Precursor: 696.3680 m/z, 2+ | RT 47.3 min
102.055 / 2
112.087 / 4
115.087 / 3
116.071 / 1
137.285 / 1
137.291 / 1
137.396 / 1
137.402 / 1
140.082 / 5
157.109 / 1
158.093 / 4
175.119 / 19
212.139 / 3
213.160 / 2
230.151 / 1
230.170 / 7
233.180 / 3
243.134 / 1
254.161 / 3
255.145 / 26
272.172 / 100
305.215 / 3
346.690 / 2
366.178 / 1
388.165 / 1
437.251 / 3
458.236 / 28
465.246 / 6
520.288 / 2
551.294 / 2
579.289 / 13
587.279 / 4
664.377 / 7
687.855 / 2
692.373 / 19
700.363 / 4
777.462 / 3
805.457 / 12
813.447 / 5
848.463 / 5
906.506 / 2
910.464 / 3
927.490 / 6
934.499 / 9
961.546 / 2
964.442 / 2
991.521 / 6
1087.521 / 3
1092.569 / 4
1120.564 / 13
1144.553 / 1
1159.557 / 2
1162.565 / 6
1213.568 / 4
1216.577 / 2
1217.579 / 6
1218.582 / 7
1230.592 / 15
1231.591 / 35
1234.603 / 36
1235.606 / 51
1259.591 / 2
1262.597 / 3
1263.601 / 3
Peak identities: 175.119 [y1] | 272.172 [y2] | 458.236 [y4] | 587.279 [y5] | 700.363 [y6] | 813.447 [y7] | 927.490 [y8] | 465.246 [b1] | 579.289 [b2] | 692.373 [b3] | 805.457 [b4] | 934.499 [b5] | 991.521 [b6] | 1120.564 [b7] | 157.109 [y1-H2O] | 158.093 [y1-NH3] | 254.161 [y2-H2O] | 255.145 [y2-NH3] | 910.464 [y8-NH3] | 437.251 [a1] | 551.294 [a2] | 664.377 [a3] | 777.462 [a4] | 906.506 [a5] | 1092.569 [a7] | 687.855 [p-NH3++] | 243.134 [internal LE] | 102.055 [Imm-E] | 112.087 [Imm-R-NH3] | 305.215 [tag ion]
What it could be:
1) [TMTpro]-C[Carbamidomethyl]NLLEGEPR - secure
Formula: C52[13C]7H99N15[15N]2O19S; Matched intensity: 59%; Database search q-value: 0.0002; Protein's organism: Homo sapiens; Observed mass: 1390.721 Da

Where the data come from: Digested with trypsin. Fragmentation used: HCD.